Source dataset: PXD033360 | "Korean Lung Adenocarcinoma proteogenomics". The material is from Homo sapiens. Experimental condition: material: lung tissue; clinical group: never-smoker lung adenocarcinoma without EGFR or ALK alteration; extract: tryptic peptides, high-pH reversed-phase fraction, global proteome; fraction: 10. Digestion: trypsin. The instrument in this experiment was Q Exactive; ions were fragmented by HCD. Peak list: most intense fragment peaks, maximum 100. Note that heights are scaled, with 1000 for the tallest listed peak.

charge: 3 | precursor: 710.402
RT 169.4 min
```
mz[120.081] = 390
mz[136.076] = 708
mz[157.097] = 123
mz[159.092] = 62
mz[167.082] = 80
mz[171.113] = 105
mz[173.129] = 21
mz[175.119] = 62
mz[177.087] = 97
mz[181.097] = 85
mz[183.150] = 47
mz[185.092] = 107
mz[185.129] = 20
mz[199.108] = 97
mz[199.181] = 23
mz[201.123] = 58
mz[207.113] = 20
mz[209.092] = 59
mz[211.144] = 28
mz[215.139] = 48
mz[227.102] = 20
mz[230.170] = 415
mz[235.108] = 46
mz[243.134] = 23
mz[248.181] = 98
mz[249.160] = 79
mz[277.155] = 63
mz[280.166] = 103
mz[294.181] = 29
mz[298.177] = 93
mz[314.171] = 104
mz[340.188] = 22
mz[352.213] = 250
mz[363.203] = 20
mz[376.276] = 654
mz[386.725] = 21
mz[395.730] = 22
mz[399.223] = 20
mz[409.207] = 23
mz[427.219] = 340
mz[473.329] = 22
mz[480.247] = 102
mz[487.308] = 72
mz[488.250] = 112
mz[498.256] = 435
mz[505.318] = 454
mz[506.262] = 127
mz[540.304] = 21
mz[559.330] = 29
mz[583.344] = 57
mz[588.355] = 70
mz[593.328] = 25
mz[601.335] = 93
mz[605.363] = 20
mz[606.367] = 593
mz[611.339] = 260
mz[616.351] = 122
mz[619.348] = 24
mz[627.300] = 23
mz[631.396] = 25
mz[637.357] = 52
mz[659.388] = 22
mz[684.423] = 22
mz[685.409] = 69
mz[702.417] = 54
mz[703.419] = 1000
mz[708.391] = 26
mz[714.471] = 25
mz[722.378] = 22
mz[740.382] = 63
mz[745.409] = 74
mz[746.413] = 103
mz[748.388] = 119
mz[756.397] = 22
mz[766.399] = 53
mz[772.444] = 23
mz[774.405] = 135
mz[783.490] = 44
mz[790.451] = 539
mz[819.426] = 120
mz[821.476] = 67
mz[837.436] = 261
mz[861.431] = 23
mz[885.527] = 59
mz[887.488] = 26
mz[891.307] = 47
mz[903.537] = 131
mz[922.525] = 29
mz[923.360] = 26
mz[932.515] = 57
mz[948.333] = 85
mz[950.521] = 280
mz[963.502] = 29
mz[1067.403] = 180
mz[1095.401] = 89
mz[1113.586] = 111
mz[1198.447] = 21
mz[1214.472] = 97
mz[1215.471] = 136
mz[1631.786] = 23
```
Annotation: y1 +K(tmt) at 376.276; y2 +E at 505.318; y3 +T at 606.367; y4 +P at 703.419; y4++ at 352.213; y5 +S at 790.451; y5++ at 395.730; y6 +L at 903.537; b2 +EP at 227.102; b3 +I at 340.188; b6 +PSL at 637.357; b7 +E at 766.399; b8 +A at 837.436; b9 +I at 950.521; b10 +Y at 1113.586; y2-H2O at 487.308; y3-H2O at 588.355; y4-H2O at 685.409; y5-H2O at 772.444; y5-H2O++ at 386.725; y6-H2O at 885.527; b2-H2O at 209.092; b5-H2O at 506.262; b6-H2O at 619.348; b7-H2O at 748.388; b8-H2O at 819.426; b9-H2O at 932.515; a2 at 199.108; a9 at 922.525; int. PS-CO at 157.097; int. PS-H2O at 167.082; int. SL-CO at 173.129; int. PI-CO at 183.150; int. PS at 185.092; int. AI at 185.129; int. SL at 201.123; int. PI at 211.144; int. LE-CO at 215.139; int. LE at 243.134; int. IY-CO at 249.160; int. IY at 277.155; int. IPS-H2O at 280.166; int. IPS at 298.177; int. LEA at 314.171; int. LSPT at 399.223; int. PSLE at 427.219; int. PSLEA at 498.256; int. PSLEAI at 611.339; imm. Y at 136.076; whole tag at 230.170
Putative IDs:
  EPIPSLEAIYLLSPTEK(tmt) | strong
Modified residues: a TMT 6/10/11-plex tag on K17 | Matched intensity: 73% | Backbone bonds with an ion: 13 of 16 | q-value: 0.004 | Precursor neutral mass: 2128.184 Da